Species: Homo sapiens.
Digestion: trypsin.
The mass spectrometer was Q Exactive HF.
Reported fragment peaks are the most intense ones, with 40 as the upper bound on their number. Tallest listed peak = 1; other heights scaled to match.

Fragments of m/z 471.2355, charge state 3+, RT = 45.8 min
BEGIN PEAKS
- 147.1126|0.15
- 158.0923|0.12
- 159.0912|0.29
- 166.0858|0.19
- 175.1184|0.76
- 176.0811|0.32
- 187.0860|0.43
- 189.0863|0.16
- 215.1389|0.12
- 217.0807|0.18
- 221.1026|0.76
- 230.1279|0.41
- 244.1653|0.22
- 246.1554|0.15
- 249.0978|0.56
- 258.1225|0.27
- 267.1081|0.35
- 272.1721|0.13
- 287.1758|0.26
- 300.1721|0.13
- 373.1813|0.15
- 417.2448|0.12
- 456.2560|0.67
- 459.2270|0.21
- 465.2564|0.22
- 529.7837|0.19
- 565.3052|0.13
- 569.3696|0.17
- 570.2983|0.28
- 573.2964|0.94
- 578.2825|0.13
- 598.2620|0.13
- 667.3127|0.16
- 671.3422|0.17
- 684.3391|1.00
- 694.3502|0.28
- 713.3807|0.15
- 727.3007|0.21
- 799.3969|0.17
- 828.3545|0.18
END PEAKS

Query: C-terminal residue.
Arginine, i.e. R.

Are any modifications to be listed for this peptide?
Nope.

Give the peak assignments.
mz,ion
573.2964,y9++
175.1184,y1
456.2560,y7-H2O++
249.0978,b2-H2O
267.1081,b2
287.1758,y4++
465.2564,y7++
529.7837,y8++
799.3969,y6-NH3
671.3422,y5-NH3
417.2448,y3
158.0923,y1-NH3

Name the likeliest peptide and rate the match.
EHSELQDRLER
Match confidence: 99%